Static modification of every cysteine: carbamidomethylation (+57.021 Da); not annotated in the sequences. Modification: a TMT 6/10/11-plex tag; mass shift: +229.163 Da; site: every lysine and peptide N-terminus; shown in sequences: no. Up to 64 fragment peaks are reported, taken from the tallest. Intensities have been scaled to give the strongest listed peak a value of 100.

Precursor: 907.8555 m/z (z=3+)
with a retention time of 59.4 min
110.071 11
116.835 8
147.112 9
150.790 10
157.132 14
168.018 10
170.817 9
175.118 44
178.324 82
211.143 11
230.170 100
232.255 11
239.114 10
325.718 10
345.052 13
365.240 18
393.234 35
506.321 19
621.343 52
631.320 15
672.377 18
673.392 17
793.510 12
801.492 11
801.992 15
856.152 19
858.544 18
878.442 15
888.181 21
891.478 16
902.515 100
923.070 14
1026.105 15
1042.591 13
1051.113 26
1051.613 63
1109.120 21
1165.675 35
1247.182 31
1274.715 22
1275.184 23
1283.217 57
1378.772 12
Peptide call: YIDQEELNKTKPIWTR - 90%
Precursor error: -0.9 ppm
Order not shown by the fragments: Q4-E5, E6-L7, N8-K11, P12-T15
Ion assignments:
ion	m/z
y_1	175.12
intact tag	230.17
a_1	365.24
b_1	393.23
b_2	506.32
b_3	621.34
y_5	672.38
y_9^2+	801.49
y_9^2+ iso1	801.99
b_5	878.44
y_13-NH3^2+	1042.59
y_13^2+	1051.11
y_13^2+ iso1	1051.61

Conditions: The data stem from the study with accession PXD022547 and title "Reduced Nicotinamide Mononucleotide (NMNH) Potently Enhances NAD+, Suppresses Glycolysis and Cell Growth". The sample comes from Homo sapiens. Conditions of this sample: material: cultured cells. Digestion enzyme: trypsin. Measured on Orbitrap Fusion Lumos (HCD).